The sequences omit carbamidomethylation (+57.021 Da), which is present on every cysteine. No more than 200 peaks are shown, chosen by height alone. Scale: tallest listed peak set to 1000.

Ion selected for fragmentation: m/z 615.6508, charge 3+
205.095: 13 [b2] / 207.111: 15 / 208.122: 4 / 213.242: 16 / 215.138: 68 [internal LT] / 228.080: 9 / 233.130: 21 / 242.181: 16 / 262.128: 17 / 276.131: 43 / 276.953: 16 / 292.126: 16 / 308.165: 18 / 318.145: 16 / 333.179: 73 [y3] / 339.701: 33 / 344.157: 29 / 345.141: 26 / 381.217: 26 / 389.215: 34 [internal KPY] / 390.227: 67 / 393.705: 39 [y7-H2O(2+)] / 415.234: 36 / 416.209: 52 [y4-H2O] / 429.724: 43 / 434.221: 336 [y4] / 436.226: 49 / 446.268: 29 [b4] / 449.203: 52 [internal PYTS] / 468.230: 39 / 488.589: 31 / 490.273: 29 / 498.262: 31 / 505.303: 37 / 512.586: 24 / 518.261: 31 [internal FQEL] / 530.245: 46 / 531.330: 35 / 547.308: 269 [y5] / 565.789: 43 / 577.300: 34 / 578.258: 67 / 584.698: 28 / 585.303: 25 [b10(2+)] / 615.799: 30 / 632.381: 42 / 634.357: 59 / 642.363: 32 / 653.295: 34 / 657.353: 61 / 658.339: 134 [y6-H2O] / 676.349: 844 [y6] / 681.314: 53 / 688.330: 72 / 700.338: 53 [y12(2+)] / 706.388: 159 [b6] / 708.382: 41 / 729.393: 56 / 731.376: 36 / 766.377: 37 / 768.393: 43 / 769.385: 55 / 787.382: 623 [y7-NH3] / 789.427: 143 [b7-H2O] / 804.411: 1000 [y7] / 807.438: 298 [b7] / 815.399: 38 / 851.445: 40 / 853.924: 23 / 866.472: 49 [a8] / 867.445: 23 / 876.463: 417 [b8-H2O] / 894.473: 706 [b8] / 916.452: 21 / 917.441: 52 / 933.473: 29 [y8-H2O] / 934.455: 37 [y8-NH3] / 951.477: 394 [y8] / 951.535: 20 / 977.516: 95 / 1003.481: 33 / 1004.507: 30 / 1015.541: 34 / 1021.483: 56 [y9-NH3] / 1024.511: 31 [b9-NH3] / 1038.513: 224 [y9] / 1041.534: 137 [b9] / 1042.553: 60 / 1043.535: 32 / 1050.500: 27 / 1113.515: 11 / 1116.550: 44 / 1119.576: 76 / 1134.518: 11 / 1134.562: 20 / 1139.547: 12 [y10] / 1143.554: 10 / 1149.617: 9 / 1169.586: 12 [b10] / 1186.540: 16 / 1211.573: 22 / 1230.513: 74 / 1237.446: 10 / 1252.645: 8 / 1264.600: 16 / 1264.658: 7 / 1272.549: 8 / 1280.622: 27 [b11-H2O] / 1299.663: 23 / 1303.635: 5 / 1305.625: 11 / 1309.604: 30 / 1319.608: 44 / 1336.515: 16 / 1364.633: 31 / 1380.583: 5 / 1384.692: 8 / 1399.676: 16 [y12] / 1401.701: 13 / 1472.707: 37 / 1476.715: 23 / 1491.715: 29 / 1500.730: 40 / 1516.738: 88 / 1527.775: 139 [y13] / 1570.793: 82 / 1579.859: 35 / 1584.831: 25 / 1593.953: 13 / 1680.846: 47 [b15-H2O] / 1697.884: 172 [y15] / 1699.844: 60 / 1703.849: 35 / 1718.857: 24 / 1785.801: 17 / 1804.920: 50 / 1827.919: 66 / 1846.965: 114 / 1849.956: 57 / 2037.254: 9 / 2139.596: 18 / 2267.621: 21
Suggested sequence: FGLKPYTSFQELTGEK
Confidence: confident
Calculated mass: 1843.9356 Da | Precursor error: -2.7 ppm | Matched intensity: 66% | Bond coverage: 12 of 15 | Species: Mus musculus | Observed mass: 1843.931 Da | Order not fixed by the main ion series: P5-Y6, G14-K16

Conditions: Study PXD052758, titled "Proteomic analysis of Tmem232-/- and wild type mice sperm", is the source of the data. Sample: Mus musculus. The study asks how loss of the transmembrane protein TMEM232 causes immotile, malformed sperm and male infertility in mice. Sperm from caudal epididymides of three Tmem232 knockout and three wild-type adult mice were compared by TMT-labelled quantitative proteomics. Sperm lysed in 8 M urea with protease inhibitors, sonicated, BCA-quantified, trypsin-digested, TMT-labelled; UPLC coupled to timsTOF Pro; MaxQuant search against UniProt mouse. The sample: material: sperm from caudal epididymis; time: 8 weeks old; multiplexed genotypes: Tmem232 knockout and wild type. Peptides were produced with trypsin as the protease. MS/MS acquired on timsTOF Pro. Fragment m/z values are singly charged equivalents where a charge could be assigned, and as recorded otherwise.